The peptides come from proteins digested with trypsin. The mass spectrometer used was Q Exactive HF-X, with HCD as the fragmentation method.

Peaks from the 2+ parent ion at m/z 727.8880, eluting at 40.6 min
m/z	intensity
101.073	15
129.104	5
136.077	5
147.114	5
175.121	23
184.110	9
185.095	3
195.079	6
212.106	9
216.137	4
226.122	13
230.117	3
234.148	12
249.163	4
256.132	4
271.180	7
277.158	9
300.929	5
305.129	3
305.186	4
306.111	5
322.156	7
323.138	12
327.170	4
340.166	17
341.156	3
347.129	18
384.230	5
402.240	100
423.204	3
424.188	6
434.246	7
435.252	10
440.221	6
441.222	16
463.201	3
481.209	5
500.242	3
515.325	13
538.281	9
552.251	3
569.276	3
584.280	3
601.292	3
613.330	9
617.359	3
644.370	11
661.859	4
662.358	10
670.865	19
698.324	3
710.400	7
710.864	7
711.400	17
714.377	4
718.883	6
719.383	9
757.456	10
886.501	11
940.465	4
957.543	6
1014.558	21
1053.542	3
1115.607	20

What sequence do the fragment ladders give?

Precursor m/z 727.8880 at 2+ works out to 1453.761 Da neutral mass.

The y-ion series, read from the C-terminus, with a start of 19.018 (water plus a proton):
y1 147.114: +128.096 = K
y2 234.148: +87.034 = S
y3 305.186: +71.038 = A
y4 402.240: +97.054 = P
y5 515.325: +113.085 = L/I
y6 644.370: +129.045 = E
y7 757.456: +113.086 = L/I
y8 886.501: +129.045 = E
y9 957.543: +71.042 = A
y10 1014.558: +57.015 = G
y11 1115.607: +101.049 = T
Delta (MH+ - last y): 339.16 = an unassigned stretch

The b series goes from the N-terminus, and its starting value is a proton (1.007):
b2 212.106: +211.099 = a mass that would fit N + P
b3 340.166: +128.060 = Q
b ion 569.276: +229.110 = a mass that would fit Q + T
b ion 698.324: +129.048 = E
b ion 1053.542: +355.218 = an unassigned stretch

These steps get as far as {211.099}QTGAELELPASK, leaving the gaps open. Any L could be I.

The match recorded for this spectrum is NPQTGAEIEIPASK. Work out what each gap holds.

Gap 211.099 -> NP (211.096)
The whole peptide comes to 1453.741 Da, against 1453.761 measured.

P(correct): 99%
What each peak is: 101.073 imm(Q), 129.104 y1-H2O, 147.114 y1, 184.110 a2, 195.079 b2-NH3, 212.106 b2, 216.137 y2-H2O, 226.122 int. PQ, 230.117 int. QT, 234.148 y2, 256.132 int. PAS, 305.186 y3, 322.156 b3-H2O, 323.138 b3-NH3, 327.170 int. PQT, 340.166 b3, 384.230 y4-H2O, 402.240 y4, 423.204 b4-H2O, 424.188 b4-NH3, 481.209 b5-NH3, 515.325 y5, 552.251 b6-NH3, 569.276 b6, 613.330 y12-H2O²⁺, 644.370 y6, 661.859 y13-H2O²⁺, 662.358 y13-NH3²⁺, 670.865 y13²⁺, 698.324 b7, 718.883 prec-H2O²⁺, 719.383 prec-H2O²⁺ iso1, 757.456 y7, 886.501 y8, 957.543 y9, 1014.558 y10, 1053.542 b10, 1115.607 y11